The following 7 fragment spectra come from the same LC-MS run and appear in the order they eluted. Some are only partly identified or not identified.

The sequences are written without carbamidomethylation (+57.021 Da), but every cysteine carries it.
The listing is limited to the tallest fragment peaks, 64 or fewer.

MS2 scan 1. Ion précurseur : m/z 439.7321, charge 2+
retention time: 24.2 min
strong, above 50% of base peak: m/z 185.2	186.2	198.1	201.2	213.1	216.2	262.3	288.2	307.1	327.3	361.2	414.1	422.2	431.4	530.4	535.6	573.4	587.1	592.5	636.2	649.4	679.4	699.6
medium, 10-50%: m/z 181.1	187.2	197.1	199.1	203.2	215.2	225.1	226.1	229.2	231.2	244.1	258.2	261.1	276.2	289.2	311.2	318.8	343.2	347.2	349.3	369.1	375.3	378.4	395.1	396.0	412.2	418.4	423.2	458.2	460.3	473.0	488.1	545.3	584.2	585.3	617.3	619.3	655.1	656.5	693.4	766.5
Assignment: unidentified

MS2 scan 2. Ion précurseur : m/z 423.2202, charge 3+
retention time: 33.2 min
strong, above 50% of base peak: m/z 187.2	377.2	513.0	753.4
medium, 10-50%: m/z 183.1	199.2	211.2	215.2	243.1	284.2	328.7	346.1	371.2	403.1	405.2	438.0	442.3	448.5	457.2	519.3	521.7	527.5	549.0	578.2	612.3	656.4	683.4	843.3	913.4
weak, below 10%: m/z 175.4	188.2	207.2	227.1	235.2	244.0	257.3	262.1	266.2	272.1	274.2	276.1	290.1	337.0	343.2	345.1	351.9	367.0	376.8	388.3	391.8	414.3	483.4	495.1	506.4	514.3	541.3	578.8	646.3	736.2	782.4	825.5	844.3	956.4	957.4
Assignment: TLPLCAVGGDHK (good, 95%)
Error: -0.2 ppm | Matched intensity: 31% | Organism: Mus musculus
Interpreted peaks:
ion	m/z
a2	187.2
b2	215.2
y5^2+	257.3
y2-18	266.2
y2	284.2
b6^2+	328.7
y5-18	495.1
y10^2+	527.5
y6	612.3
b6	656.4
y7	683.4
y8	843.3
y8 isotope	844.3
y9	956.4
y9 isotope	957.4

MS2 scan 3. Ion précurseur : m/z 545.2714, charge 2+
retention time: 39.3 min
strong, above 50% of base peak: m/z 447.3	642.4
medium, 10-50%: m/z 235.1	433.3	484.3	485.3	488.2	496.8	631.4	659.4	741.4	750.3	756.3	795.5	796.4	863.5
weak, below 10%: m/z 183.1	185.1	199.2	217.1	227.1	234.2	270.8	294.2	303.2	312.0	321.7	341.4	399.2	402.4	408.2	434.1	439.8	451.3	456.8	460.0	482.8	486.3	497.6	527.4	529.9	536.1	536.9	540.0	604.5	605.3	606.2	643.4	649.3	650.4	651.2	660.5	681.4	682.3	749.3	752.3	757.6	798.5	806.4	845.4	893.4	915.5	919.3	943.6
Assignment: no confident match

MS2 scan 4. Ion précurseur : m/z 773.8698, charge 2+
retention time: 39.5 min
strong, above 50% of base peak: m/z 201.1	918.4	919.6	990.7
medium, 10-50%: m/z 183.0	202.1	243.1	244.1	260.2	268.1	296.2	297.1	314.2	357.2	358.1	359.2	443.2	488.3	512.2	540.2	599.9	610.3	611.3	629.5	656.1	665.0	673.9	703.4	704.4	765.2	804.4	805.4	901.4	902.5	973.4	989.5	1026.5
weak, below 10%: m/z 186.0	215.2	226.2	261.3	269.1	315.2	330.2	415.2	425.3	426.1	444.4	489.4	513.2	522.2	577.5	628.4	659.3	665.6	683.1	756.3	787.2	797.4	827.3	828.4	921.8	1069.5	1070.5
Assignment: LSSGTEDGGDDRLPK (speculative, 35%); or other (fair, 65%)
Interpreted peaks:
ion	m/z
b2-18	183.0
b2	201.1
y2-18	226.2
y2	244.1
a3	260.2
y3	357.2
y5-17	611.3
y5	628.4
y13^2+	673.9
b9-17	787.2
b9	804.4
b10-18	901.4

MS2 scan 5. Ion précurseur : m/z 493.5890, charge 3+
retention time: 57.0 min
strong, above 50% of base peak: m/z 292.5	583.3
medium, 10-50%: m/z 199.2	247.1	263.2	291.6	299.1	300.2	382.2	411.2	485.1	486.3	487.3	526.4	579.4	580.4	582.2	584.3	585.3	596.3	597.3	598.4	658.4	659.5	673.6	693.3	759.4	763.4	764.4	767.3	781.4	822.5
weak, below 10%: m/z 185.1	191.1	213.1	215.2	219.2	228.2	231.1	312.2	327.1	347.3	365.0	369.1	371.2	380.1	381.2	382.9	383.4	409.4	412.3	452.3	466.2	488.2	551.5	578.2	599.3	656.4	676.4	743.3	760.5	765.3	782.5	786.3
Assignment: KYSSLNLFDTYK (good, 90%)
Error: -0.1 ppm | Matched intensity: 10% | Organism: Mus musculus
Interpreted peaks:
ion	m/z
b6^2+	347.3
y3	411.2
b4	466.2
y4	526.4
b5	579.4
y5-17	656.4
y5	673.6

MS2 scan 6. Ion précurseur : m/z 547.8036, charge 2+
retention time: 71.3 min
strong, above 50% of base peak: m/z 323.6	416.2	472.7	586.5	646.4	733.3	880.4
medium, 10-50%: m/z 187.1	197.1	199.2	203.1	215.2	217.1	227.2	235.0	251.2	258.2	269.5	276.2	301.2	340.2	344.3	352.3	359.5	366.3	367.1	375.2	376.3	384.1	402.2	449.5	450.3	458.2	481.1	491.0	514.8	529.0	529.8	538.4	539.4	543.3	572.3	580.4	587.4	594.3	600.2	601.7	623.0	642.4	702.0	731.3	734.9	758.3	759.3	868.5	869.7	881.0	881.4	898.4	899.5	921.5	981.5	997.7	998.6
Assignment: LTFSPFQVR (fair, 75%); or other (speculative, 25%)
Interpreted peaks:
ion	m/z
a2	187.1
b2-18	197.1
b2	215.2
y5^2+	323.6
b3-18	344.3
y3	402.2
precursor-18^2+	538.4
y5	646.4
y6	733.3
y7	880.4
y8	981.5

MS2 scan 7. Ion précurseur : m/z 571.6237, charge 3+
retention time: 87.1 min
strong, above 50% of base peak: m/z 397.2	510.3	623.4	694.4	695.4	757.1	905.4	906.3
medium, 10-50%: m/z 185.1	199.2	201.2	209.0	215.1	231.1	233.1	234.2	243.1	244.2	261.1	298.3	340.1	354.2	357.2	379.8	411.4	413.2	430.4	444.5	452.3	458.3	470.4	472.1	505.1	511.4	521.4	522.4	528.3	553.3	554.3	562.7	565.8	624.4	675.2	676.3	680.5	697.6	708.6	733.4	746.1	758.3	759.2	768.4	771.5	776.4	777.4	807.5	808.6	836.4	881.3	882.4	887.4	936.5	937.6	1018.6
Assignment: AHMGMFTELAILYSK as its M+1 isotope (good, 90%)
Matched intensity: 38%
Interpreted peaks:
ion	m/z
b4^2+ or y3^2+	199.2
y2	234.2
b3	340.1
b7-18^2+	379.8
y3 or b4	397.2
y4	510.3
y4 isotope	511.4
b5	528.3
y5	623.4
y5 isotope	624.4
b6	675.2
y6	694.4
b7	776.4
y7	807.5
b8	905.4
y8	936.5
b9	1018.6

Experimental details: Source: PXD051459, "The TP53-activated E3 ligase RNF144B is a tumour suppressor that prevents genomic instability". The sample was taken from Mus musculus. Conditions of this sample: material: oncogene-expressing (E1A, HRas G12V) mouse embryonic fibroblasts; genotype: control shRNA (Renilla); medium: DMEM with 10% FBS. The proteins had been digested by trypsin. The instrument was Orbitrap Eclipse, and the fragmentation method was HCD. Fragment tolerance: 0.5 m/z.